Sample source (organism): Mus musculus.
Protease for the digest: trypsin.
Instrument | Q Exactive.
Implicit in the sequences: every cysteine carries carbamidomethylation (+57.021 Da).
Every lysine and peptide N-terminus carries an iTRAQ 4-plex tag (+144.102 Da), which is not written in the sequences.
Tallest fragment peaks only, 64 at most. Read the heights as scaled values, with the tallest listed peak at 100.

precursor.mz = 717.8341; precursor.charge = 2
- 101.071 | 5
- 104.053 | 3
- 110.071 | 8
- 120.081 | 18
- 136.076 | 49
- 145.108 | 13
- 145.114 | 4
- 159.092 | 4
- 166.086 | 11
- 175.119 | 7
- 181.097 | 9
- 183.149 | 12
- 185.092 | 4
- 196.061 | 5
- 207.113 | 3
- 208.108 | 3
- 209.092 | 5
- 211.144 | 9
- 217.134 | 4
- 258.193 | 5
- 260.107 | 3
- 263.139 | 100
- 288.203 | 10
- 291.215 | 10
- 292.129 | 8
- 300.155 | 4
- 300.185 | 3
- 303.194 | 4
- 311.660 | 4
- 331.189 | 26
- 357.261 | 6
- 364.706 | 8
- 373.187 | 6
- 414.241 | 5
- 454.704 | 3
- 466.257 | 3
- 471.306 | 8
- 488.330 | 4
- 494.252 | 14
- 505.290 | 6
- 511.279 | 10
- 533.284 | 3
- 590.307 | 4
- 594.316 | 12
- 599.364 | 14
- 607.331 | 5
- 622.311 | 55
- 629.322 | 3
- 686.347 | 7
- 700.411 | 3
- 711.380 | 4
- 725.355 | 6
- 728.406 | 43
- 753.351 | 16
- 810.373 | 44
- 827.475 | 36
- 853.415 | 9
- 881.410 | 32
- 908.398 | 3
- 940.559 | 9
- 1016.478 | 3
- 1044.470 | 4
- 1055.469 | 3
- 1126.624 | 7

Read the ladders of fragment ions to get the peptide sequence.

The 2+ precursor at m/z 717.8341 corresponds to a neutral mass of 1433.654 Da.

b series, N-terminal residue first, counted from a proton (1.007):
b1 331.189: +330.182 = W with the terminal +144.10
b2 494.252: +163.063 = Y
b3 622.311: +128.059 = Q
b4 753.351: +131.040 = M
b5 810.373: +57.022 = G
b6 881.410: +71.037 = A
b7 1044.470: +163.060 = Y
The gap from the last b ion to the whole peptide (MH+, less water) is 372.18, which corresponds to an unread stretch

Partial sequence: WYQMGAY{372.18}.

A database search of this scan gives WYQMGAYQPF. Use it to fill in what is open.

- QPF: calculated 372.180, observed 372.18
The whole peptide comes to 1433.656 Da, against 1433.654 measured.

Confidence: 0.99
Assigned peaks: 263.139: y2; 622.311: b3; 136.076: immonium Y; 810.373: b5; 881.410: b6; 331.189: b1; 120.081: immonium F; 753.351: b4; 494.252: b2; 145.108: intact tag; 594.316: a3; 166.086: y1; 853.415: a6; 292.129: int(YQ); 373.187: y3-18; 725.355: a4; 101.071: immonium Q; 303.194: a1; 1044.470: b7; 159.092: immonium W; 104.053: immonium M; 1016.478: a7; 260.107: int(QM); 466.257: a2